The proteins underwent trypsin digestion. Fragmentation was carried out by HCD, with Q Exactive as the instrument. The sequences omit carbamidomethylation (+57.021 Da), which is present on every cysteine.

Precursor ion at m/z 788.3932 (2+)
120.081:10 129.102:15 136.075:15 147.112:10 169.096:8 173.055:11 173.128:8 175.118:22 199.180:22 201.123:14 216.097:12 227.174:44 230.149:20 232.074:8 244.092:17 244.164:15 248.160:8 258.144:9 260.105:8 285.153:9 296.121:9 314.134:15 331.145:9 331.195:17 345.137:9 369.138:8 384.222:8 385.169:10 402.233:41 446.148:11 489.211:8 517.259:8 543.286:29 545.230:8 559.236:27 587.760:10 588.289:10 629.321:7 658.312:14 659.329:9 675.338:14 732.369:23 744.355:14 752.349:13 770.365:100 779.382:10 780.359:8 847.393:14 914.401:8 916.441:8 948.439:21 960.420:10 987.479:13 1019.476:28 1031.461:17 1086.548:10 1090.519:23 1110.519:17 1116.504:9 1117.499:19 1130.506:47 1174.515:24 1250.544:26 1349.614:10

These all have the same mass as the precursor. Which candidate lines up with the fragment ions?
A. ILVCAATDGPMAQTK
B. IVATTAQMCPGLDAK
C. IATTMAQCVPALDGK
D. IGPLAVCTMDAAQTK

(A)
b and y ions matched in the spectrum: 11 for A, 3 for B, 2 for C and 2 for D.

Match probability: 0.99
Annotated peaks: 129.102 is y1-H2O; 147.112 is y1; 199.180 is a2; 227.174 is b2; 230.149 is y2-H2O; 248.160 is y2; 345.137 is int. ATDG; 658.312 is y6-NH3; 675.338 is y6; 732.369 is y7; 779.382 is parent-H2O(2+); 847.393 is y8; 948.439 is y9; 1019.476 is y10; 1090.519 is y11; 1250.544 is y12; 1349.614 is y13